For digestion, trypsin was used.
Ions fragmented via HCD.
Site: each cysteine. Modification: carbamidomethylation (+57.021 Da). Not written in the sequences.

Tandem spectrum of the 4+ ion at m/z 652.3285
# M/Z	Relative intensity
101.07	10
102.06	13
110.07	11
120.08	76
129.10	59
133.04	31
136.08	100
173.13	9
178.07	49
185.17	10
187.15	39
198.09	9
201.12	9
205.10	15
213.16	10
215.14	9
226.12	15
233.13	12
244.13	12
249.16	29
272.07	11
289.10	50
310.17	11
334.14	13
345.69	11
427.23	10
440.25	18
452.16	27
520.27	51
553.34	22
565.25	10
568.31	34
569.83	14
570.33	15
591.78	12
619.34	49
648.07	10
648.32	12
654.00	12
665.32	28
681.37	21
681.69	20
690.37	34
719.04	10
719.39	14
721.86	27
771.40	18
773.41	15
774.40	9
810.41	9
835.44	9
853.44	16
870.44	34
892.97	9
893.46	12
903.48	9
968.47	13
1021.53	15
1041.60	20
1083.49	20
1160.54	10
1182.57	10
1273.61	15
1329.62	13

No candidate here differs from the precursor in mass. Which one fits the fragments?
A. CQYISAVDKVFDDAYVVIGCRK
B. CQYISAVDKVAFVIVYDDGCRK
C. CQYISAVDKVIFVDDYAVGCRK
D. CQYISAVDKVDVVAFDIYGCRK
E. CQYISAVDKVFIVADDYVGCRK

It's C: CQYISAVDKVIFVDDYAVGCRK. Compare the matched b and y ions: 12 for A, 11 for B, 23 for C, 11 for D and 17 for E.

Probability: 0.99
Annotation: 520.27 -> y4; 619.34 -> y5; 310.17 -> y5^2; 690.37 -> y6; 345.69 -> y6^2; 853.44 -> y7; 427.23 -> y7^2; 968.47 -> y8; 1083.49 -> y9; 1182.57 -> y10; 591.78 -> y10^2; 1329.62 -> y11; 665.32 -> y11^2; 721.86 -> y12^2; 771.40 -> y13^2; 835.44 -> y14^2; 892.97 -> y15^2; 1021.53 -> y18^2; 719.04 -> y19^3; 773.41 -> y20^3; 289.10 -> b2; 452.16 -> b3; 565.25 -> b4; 129.10 -> y1-H2O; 272.07 -> b2-NH3; 133.04 -> a1; 648.07 -> precursor-NH3^4; 173.13 -> int(IS-CO); 185.17 -> int(VI-CO); 201.12 -> int(IS); 213.16 -> int(VI); 244.13 -> int(DK); 101.07 -> imm Q; 120.08 -> imm F; 136.08 -> imm Y; 648.32 -> precursor-NH3^4 iso1; 893.46 -> y15^2 iso1